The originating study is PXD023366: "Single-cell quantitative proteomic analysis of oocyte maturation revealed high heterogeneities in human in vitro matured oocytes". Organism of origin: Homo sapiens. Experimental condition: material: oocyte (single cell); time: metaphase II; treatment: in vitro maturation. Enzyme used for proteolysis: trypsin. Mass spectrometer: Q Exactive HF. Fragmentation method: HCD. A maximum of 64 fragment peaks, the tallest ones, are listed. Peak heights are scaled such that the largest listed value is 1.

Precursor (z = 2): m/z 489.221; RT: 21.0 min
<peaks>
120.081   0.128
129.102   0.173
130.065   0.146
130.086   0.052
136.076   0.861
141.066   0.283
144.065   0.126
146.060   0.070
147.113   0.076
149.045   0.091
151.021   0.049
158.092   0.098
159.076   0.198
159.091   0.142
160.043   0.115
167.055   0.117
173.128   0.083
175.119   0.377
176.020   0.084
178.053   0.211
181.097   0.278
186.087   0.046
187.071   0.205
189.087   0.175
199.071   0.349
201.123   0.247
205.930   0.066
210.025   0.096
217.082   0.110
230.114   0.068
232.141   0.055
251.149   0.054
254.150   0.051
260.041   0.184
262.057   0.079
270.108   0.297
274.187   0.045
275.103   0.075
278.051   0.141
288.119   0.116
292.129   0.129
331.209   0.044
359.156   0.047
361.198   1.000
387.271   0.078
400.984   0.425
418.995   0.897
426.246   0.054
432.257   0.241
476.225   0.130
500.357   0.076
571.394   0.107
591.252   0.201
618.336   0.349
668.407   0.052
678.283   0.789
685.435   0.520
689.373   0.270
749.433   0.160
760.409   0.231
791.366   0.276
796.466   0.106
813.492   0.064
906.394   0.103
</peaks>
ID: ADLSDDWR (0.99)
Mods: none; Monoisotopic mass: 976.4250 Da; Explained intensity: 28%; Protein match: NACHT, LRR and PYD domains-containing protein 9 (NLRP9, Q7RTR0); Residues: 241-248; Measured neutral mass: 976.427 Da; Order taken from the database: none
Fragment annotation:
158.09,y1-NH3
159.08,a2
159.09,immonium W
175.12,y1
187.07,b2
361.20,y2
476.23,y3
591.25,y4
678.28,y5
791.37,y6
906.39,y7
Apparently also in the isolation window: DTAAWTVGR, 2+, precursor 488.75. Ions: b2 217.08, y2 232.14, b3 288.12, y3 331.21, b4 359.16, y4 432.26, y5 618.34, y6 689.37, y7 760.41